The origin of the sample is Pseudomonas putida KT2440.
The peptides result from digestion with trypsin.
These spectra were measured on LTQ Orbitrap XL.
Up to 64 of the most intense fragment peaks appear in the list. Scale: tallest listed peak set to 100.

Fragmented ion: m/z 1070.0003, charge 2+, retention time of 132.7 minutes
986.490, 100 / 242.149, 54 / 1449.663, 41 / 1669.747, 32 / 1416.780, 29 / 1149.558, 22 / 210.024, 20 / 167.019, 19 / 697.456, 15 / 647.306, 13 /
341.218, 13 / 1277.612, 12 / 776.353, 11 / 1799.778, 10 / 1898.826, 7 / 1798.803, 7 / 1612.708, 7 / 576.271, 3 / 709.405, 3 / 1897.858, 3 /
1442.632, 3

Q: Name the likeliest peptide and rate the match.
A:
  LQVEGYGDQYPIEANASER (85%)
  IQVEGYGDQYPIEANASER (10%)
Leucine and isoleucine cannot be told apart here.

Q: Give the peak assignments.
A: 576.271 is y5, 647.306 is y6, 776.353 is y7, 986.490 is y9, 1149.558 is y10, 1277.612 is y11, 1449.663 is y13, 1612.708 is y14, 1669.747 is y15, 1798.803 is y16, 1897.858 is y17, 242.149 is b2, 341.218 is b3

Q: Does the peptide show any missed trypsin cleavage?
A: No missed sites.